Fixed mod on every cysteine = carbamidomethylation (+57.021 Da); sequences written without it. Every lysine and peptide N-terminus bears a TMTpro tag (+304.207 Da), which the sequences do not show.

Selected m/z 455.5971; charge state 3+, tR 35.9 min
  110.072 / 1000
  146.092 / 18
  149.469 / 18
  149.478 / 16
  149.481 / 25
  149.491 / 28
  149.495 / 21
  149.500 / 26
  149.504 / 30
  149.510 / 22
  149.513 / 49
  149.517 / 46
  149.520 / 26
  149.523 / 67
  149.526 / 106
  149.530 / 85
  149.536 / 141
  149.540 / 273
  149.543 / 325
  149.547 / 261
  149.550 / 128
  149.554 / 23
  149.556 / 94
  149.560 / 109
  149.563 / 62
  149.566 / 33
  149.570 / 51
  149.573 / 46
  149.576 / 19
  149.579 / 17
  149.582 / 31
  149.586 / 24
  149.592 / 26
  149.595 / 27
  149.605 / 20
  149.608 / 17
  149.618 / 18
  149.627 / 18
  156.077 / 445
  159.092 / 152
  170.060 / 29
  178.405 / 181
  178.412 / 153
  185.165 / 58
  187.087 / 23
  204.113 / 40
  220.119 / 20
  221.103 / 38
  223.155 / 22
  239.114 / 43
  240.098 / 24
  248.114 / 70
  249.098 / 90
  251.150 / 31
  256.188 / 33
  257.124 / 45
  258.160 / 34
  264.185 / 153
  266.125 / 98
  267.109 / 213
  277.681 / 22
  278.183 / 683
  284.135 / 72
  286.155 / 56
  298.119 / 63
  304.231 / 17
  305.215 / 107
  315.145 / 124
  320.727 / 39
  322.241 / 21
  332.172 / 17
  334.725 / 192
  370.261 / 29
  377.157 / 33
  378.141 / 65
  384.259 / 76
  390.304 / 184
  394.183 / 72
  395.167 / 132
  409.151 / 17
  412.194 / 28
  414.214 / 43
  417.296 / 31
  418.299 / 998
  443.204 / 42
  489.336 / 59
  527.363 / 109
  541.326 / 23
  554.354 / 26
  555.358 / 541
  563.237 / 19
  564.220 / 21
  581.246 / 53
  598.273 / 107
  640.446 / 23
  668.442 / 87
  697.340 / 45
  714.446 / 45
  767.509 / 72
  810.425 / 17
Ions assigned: 156.077 y_1+ +H, 284.135 y_2+ +Q, 412.194 y_3+ +Q, 598.273 y_4+ +W, 697.340 y_5+ +V, 810.425 y_6+ +L, 418.299 b_1+ +L, 555.358 b_2+ +H, 278.183 b_2++, 668.442 b_3+ +L, 334.725 b_3++, 767.509 b_4+ +V, 384.259 b_4++, 541.326 b_6++ +WQ, 266.125 y_2-H2O+, 267.109 y_2-NH3+, 394.183 y_3-H2O+, 395.167 y_3-NH3+, 581.246 y_4-NH3+, 390.304 a_1+, 527.363 a_2+, 640.446 a_3+, 223.155 internal HL-CO, 251.150 internal HL, 257.124 internal QQ, 258.160 internal VW-CO, 286.155 internal VW, 315.145 internal WQ, 414.214 internal VWQ, 443.204 internal WQQ, 110.072 Imm-H, 159.092 Imm-W, 305.215 cleaved tag
Suggested sequence: LHLVWQQH [confident]
Formula: C58[13C]7H98N16[15N]2O14; Precursor mass error: +0.7 ppm; Intensity explained: 61%; Cleavages seen: 7 of 7; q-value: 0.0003; Source protein: E3 ubiquitin-protein ligase UBR1 (UBR1, Q8IWV7); Protein positions: 1718-1725; Organism: Homo sapiens

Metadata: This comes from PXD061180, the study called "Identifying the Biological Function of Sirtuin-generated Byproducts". Organism of origin: Homo sapiens. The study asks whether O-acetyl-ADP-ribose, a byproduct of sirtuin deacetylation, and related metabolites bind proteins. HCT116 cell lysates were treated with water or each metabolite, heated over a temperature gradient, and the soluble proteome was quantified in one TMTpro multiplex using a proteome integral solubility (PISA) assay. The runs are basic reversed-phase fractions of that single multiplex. The sample was digested using trypsin. Instrument: Orbitrap Fusion Lumos; fragmentation: HCD.